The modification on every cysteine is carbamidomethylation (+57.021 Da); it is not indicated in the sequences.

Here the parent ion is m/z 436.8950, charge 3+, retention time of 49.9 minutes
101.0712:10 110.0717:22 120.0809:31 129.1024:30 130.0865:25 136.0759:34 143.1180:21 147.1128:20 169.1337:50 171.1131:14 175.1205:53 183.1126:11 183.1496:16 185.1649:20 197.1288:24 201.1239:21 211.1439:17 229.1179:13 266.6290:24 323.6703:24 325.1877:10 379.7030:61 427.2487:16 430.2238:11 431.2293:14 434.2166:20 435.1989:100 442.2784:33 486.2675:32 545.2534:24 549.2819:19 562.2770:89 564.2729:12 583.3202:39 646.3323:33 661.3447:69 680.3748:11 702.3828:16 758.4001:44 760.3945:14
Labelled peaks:
136.08  immonium Y
175.12  y1
266.63  b4²⁺
435.20  b3
486.27  y4
583.32  y5
680.37  y6
760.39  y7-NH3
Top candidate: DRYPPPPPVDR, 99%
Mods: none; Calculated monoisotopic mass: 1307.6622 Da; Precursor error: +0.7 ppm; Share of listed intensity explained: 27%; Bonds covered: 6 of 10; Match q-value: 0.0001; Source protein: Uncharacterized protein (DPMN_101644, A0A9D4LI39); Residues: 144-154; Order not fixed by the main ion series: D1-Y3, P8-D10

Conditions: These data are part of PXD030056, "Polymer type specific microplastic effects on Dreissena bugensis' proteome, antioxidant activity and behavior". Source organism: Dreissena rostriformis bugensis. Experimental condition: material: digestive gland. Protein digestion was performed with trypsin. Analysis was carried out on Q Exactive HF-X.